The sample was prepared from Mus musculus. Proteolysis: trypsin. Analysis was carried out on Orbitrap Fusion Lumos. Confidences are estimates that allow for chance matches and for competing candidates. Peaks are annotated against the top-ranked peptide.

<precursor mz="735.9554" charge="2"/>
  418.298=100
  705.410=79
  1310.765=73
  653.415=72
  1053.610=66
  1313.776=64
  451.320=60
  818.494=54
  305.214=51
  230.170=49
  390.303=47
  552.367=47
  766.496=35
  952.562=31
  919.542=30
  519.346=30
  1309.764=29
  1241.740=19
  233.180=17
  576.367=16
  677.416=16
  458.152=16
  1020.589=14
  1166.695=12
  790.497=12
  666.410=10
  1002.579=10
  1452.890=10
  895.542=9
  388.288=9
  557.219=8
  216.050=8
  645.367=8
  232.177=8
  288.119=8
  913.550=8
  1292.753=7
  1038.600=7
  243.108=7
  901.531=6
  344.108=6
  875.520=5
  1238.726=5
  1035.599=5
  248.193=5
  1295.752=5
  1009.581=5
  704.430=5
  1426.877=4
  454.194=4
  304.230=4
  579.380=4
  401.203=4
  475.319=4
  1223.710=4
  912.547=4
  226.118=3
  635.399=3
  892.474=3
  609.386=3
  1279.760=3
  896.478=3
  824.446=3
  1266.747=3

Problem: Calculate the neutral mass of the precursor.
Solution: By the relation M = (m/z − 1.00728) × 2, M is 1469.896 Da.

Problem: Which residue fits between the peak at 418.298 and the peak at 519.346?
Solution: With a residue mass of 101.048, threonine (T) matches the gap of 101.048.

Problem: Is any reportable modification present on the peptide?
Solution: Yes. Mods: a TMTpro tag on the N-terminus and a TMTpro tag on K8.

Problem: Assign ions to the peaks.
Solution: {"y1": 451.32, "y2": 552.37, "y3": 653.42, "y4": 766.50, "y5": 895.54, "y6": 952.56, "y7": 1053.61, "b1": 418.30, "b2": 519.35, "b3": 576.37, "b4": 705.41, "b5": 818.49, "b6": 919.54, "b7": 1020.59, "y3-H2O": 635.40, "y7-H2O": 1035.60, "b6-H2O": 901.53, "b7-H2O": 1002.58, "a1": 390.30, "a4": 677.42, "a5": 790.50, "int TGE": 288.12, "int TGEI": 401.20, "cleaved tag": 305.21}

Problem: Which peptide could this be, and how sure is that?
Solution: {"[TMTpro]-ITGEITTK[TMTpro]": "firm"}